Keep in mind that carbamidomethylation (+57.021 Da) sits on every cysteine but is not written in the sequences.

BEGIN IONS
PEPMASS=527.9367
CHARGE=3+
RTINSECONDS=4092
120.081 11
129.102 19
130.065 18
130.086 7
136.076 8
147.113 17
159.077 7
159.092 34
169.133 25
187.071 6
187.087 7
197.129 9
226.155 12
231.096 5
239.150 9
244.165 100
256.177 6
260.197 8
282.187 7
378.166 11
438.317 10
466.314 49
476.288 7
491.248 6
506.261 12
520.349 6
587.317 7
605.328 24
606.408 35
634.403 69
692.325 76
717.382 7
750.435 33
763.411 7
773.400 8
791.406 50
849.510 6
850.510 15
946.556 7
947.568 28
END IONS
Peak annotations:
mz,ion
147.113,y1
244.165,y2
506.261,y4
692.325,y6
476.288,b4
605.328,b5
791.406,b6
129.102,y1-H2O
130.086,y1-NH3
226.155,y2-H2O
587.317,b5-H2O
773.400,b6-H2O
763.411,a6
159.077,internal GE-CO
187.071,internal GE
120.081,imm F
159.092,imm W
Best match: KSFIEWVGEFDPK - confident, 99%
Modifications: none | Elemental formula: C76H108N16O21 | Calculated monoisotopic mass: 1580.7875 Da | Precursor error: +0.5 ppm | Intensity explained: 51% | Backbone bonds with an ion: 7 of 12 | From protein: Rab GDP dissociation inhibitor (SMACR_01701, A0A8S9A132) | Species: Sordaria macrospora | Neutral mass: 1580.788 Da | Peptide ends: one end was not made by the enzyme | Stretches of unproven order: K1-I4, G8-E9, F10-D11

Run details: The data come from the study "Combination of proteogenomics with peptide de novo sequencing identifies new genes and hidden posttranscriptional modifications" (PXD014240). Sample: Sordaria macrospora. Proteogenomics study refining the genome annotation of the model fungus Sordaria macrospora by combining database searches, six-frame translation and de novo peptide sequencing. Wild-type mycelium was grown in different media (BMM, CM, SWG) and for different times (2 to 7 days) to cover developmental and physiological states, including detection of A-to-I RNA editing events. Recorded for this sample: strain: R19027 (wild type); genotype: wild type; genome: PRJNA391581; material: mycelium; time: 7 days; medium: BMM liquid medium; method: trypsin digestion, pH 8. Enzymatic digestion was performed using trypsin.